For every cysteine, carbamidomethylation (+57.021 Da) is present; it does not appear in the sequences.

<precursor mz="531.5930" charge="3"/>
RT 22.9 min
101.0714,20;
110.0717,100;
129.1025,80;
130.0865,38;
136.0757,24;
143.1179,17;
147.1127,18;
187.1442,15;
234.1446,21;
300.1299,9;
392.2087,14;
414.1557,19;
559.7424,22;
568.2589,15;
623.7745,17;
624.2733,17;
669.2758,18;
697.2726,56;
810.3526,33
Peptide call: CRN[Ammonia-loss]PGELHNGQISK
Conf.: fair
Precursor neutral mass: 1591.757 Da
Peak labels: imm Q 101.0714 | imm H 110.0717 | y1-18 129.1025 | y1-17 130.0865 | y1 147.1127 | y2 234.1446 | internal-NGQ 300.1299 | y7^2 392.2087 | b3 414.1557 | b10^2 559.7424 | b11^2 623.7745 | b11^2 M+1 624.2733 | a6 669.2758 | b6 697.2726 | b7 810.3526

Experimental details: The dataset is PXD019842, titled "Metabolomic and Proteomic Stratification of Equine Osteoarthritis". Sample source (organism): Equus caballus. Sample conditions: material: synovial fluid; extract: native (no depletion). Peptides were produced with trypsin as the protease. Instrument for these spectra: Q Exactive.